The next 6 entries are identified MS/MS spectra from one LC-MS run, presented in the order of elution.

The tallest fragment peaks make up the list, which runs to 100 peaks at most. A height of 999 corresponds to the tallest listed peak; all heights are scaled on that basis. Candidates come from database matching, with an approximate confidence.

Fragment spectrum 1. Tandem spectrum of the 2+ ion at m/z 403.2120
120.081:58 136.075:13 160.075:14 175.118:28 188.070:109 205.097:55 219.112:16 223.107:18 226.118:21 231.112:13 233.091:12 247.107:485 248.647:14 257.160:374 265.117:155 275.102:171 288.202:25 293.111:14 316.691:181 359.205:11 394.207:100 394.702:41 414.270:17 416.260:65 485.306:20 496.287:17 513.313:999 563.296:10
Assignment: (+42.01)-SYPQLR - highly likely
Modified residues: acetylation on the N-terminus
Error: -4.4 ppm
From protein: Annexin A1 (ANXA1, P04083)
Organism: Homo sapiens
What each peak is: y4 (513.313), y4++ (257.160), b2-H2O (275.102), a2 (265.117), p-H2O++ (394.207), y3 (416.260), p-NH3++ (394.702), y1 (175.118), y2 (288.202), internal-PQ (226.118), y4-NH3 (496.287), y4-NH3++ (248.647), b2 (293.111), imm Y (136.075)

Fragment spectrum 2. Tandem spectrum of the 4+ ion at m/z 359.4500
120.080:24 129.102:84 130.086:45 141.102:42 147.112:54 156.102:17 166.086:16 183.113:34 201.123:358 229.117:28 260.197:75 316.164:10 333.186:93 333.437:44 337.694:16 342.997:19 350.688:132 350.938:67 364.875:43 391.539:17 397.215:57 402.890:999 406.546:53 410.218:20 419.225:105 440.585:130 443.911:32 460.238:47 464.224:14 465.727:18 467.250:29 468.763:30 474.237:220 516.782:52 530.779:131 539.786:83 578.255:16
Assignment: DINRVYREELK - highly likely
Modified residues: none
Error: +5.7 ppm
From protein: Annexin A1 (ANXA1, P04083)
Organism: Homo sapiens
What each peak is: y9+++ (402.890), a2 (201.123), y10+++ (440.585), y6++ (419.225), y1-H2O (129.102), y2 (260.197), y1 (147.112), y1-NH3 (130.086), y8+++ (364.875), y7++ (468.763), b2 (229.117), y6-H2O++ (410.218), internal-YREE (578.255), y5++ (337.694)

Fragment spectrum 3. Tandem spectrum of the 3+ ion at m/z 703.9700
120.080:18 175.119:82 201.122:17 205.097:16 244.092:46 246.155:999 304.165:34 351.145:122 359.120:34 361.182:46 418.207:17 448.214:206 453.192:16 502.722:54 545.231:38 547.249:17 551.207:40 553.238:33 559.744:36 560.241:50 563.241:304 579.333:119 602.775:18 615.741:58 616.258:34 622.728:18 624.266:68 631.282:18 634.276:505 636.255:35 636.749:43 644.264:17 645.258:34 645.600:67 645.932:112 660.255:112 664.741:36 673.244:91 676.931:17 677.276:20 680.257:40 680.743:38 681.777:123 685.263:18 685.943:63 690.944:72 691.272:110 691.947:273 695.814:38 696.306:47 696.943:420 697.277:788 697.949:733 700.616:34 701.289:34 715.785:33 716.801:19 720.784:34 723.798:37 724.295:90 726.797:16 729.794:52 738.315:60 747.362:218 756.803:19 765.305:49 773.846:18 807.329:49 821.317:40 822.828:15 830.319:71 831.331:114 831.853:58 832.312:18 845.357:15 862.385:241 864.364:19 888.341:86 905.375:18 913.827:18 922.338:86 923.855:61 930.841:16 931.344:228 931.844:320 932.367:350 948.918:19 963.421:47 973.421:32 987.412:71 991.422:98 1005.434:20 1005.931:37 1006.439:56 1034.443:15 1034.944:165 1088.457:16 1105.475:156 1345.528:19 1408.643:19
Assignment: (+42.01)-GDRSEDFGVNEDLADSDAR - almost certain
Modified residues: acetylation on the N-terminus
Error: -0.1 ppm
From protein: Annexin A1 (ANXA1, P04083)
Organism: Homo sapiens
What each peak is: y2 (246.155), y6 (634.276), y5 (563.241), y8 (862.385), y7 (747.362), y4 (448.214), y10 (1105.475), b7-H2O (831.331), y9 (991.422), b8-H2O (888.341), y1 (175.119), b9-H2O (987.412), b17-H2O++ (923.855), b15++ (831.853), y18++ isotope (1006.439), b10++ (560.241), y13-NH3++ (696.306), y3 (361.182), y13-H2O++ (695.814), y5-H2O (545.231), y18++ (1005.931), internal-NED (359.120), y6-H2O (616.258), internal-FGV (304.165), y10++ (553.238), y9-H2O (973.421), b9 (1005.434), b12-H2O (1345.528), y13 (1408.643), b7-NH3 (832.312), y12++ (631.282), y11++ (602.775), imm F (120.080), internal-FGVN (418.207), y10-NH3 (1088.457), b15-H2O++ (822.828), y8-NH3 (845.357)

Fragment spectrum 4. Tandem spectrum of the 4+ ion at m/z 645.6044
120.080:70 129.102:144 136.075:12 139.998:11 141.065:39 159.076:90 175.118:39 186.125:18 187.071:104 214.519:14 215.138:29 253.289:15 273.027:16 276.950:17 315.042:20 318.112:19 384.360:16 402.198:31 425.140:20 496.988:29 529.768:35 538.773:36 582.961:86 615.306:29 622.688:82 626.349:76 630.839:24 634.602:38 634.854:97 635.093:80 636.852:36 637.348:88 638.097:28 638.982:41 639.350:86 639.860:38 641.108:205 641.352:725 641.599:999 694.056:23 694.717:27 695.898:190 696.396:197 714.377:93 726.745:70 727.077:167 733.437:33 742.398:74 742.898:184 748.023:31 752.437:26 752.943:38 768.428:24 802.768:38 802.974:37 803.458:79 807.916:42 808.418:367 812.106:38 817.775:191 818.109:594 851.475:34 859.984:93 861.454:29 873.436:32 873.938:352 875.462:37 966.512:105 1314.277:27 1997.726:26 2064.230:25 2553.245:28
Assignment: KGTDVNVFNTILTTRSYPQLRR - almost certain
Modified residues: none
Error: -3.7 ppm
From protein: Annexin A1 (ANXA1, P04083)
Organism: Homo sapiens
What each peak is: p-NH3++++ isotope (641.599), p-NH3++++ (641.352), p-H2O++++ (641.108), y11++ isotope (696.396), y21+++ (817.775), y11++ (695.898), y18+++ isotope (727.077), y14++ (859.984), b7 (714.377), y10++ (639.350), y15+++ (622.688), imm F (120.080), y18+++ (726.745), y1 (175.118), y12++ isotope (752.943), y13++ (802.974), b10++ (538.773), b10-H2O++ (529.768), y14-NH3++ (851.475), b4 (402.198), b6 (615.306), b8 (861.454), y12++ (752.437), y10-NH3++ (630.839), b2 (186.125), imm Y (136.075)

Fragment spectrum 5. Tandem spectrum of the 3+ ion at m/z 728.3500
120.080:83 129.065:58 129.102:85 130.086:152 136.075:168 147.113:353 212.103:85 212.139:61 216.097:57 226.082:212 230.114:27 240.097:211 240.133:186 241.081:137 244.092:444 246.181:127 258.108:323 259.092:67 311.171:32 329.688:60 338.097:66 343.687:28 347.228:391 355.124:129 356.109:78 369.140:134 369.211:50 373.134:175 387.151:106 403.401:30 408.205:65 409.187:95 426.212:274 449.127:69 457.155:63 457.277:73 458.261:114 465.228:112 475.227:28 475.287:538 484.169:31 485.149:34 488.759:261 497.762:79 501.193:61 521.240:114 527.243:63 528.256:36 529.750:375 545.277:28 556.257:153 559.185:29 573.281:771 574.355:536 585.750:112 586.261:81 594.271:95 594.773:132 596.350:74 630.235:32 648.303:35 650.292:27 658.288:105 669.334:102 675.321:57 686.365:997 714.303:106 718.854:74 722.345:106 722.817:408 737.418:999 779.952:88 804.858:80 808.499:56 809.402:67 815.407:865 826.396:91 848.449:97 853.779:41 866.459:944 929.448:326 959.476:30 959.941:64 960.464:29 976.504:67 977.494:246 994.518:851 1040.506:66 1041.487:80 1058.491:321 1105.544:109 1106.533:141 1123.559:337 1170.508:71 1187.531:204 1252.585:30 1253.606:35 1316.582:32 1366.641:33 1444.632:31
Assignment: (+42.01)-QAWFIENEEQEYVQTVK - highly likely
Modified residues: acetylation on the N-terminus
Error: +2.9 ppm
From protein: Annexin A1 (ANXA1, P04083)
Organism: Homo sapiens
What each peak is: y6 (737.418), y7 (866.459), y8 (994.518), y4 (475.287), y5 (574.355), internal-EN (244.092), y3 (347.228), y1 (147.113), y9 (1123.559), internal-EQ (258.108), y8-H2O++ (488.759), y8-NH3 (977.494), internal-EN-H2O (226.082), internal-EQ-H2O (240.097), internal-ENE (373.134), imm Y (136.075), y1-NH3 (130.086), y9-NH3 (1106.533), internal-EE-H2O (241.081), internal-EEQ-H2O (369.140), internal-ENE-H2O (355.124), y2 (246.181), y4-NH3 (458.261), y9-H2O (1105.544), p-H2O+++ (722.345), internal-EEQ (387.151), y7-H2O (848.449), y1-H2O (129.102), internal-QT-H2O (212.103), imm F (120.080), y8++ (497.762), y4-H2O (457.277), internal-EE (259.092), y8-H2O (976.504), internal-NEEQ (501.193), internal-EN-CO (216.097), y6++ (369.211), y11 (1366.641), internal-QT (230.114)

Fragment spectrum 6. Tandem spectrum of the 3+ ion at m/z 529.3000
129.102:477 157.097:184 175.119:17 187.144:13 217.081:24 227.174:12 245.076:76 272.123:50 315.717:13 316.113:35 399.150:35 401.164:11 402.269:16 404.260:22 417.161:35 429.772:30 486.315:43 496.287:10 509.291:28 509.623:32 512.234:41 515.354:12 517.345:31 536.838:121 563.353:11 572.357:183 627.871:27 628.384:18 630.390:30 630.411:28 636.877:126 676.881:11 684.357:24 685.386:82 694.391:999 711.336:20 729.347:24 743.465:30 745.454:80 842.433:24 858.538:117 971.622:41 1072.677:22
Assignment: (+42.01)-GVDEATIIDILTKR - highly likely
Modified residues: acetylation on the N-terminus
Error: +3.7 ppm
From protein: Annexin A1 (ANXA1, P04083)
Organism: Homo sapiens
What each peak is: y12++ (694.391), y10++ (572.357), y11++ (636.877), y9++ (536.838), y7 (858.538), y12-H2O++ (685.386), y6 (745.454), internal-DE (245.076), y8++ (486.315), y8 (971.622), internal-DEAT (417.161), internal-DEA (316.113), y4 (517.345), y7++ (429.772), y11-H2O++ (627.871), internal-DE-CO (217.081), y3 (404.260), y9 (1072.677), y1 (175.119), y5++ (315.717), internal-II (227.174), y10-H2O++ (563.353), y13+++ (496.287)

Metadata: Sample species: Homo sapiens. The enzyme used for digestion was trypsin. Ion dissociation was performed by HCD.